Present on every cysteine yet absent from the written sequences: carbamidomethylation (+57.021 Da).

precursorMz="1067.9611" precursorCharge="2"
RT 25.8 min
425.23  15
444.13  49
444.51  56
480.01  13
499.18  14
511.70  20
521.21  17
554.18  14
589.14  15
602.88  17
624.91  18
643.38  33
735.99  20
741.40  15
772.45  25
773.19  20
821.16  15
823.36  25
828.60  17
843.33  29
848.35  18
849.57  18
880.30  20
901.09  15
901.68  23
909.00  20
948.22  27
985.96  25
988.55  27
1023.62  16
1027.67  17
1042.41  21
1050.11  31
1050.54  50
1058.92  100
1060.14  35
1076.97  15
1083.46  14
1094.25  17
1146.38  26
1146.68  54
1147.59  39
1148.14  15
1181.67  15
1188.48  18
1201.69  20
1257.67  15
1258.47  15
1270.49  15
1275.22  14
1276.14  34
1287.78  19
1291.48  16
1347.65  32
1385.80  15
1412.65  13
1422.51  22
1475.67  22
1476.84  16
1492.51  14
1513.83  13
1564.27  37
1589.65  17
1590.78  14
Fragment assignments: {"y4+": 444.51, "y6+": 643.38, "y7+": 772.45, "b8-NH3+": 843.33, "y8+": 901.68, "y9+": 988.55, "b10-H2O+": 1042.41, "prec-H2O++": 1058.92, "y11+": 1146.68, "y11+ 13C": 1147.59, "y12-H2O+": 1257.67, "y14+": 1475.67, "y14+ 13C": 1476.84, "b14+": 1492.51, "y15+": 1589.65, "y15+ 13C": 1590.78}
ID: EATEDNEAEASSEEAKPAEK (secure, 99%)
Modifications: none | Theoretical neutral mass: 2133.9186 Da | Precursor error: -5.1 ppm | Cleavages seen: 8 of 19 | Observed mass: 2133.908 Da | Order taken from the database: E1-D5, E7-E9, A10-S11, A15-K16, P17-K20

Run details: The analysed material came from Prymnesium parvum. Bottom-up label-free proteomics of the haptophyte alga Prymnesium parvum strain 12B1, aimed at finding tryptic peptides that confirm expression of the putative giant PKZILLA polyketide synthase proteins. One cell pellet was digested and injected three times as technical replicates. Sample conditions: strain: 12B1; material: lyophilized cell pellet; extract: tryptic peptides (urea/SDS lysate). The proteins had been digested by trypsin. Acquired on Orbitrap Fusion with CID. Expect fragment mass errors of up to 0.5 m/z.